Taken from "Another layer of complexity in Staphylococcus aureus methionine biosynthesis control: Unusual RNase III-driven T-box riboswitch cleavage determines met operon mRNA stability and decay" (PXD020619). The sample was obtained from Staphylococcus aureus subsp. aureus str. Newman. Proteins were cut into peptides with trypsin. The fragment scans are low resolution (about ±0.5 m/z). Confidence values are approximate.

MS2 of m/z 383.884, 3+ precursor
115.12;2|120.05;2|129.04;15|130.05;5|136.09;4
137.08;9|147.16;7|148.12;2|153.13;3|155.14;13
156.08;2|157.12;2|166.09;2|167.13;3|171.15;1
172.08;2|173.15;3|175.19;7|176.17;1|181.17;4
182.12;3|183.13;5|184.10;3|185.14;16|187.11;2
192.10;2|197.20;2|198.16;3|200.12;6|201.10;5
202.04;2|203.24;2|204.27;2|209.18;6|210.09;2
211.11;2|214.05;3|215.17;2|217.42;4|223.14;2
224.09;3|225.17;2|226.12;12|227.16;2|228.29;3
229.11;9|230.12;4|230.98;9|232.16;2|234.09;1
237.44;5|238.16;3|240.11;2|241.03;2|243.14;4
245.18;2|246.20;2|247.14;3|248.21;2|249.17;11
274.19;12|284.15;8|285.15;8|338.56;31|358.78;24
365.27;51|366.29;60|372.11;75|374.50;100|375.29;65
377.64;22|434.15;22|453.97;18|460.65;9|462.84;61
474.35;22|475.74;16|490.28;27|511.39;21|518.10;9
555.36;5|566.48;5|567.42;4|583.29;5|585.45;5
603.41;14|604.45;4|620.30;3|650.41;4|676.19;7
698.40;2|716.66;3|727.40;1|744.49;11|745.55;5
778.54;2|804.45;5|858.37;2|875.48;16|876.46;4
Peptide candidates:
1. (+26)-AQAHIEAGAKK (60%)
Labelled peaks:
- y1, 147.16
- y5, 474.35
- y6, 603.41
- y7++, 358.78
- y9++, 462.84
- b2, 226.12
- b4, 434.15
- b5++, 274.19
- b6++, 338.56
- b7++, 374.50
- b8, 804.45
- b9, 875.48
- y9-H2O++, 453.97
- b2-NH3, 209.18
- b7-H2O++, 365.27
- a2, 198.16
- y6 iso1, 604.45
- b9 iso1, 876.46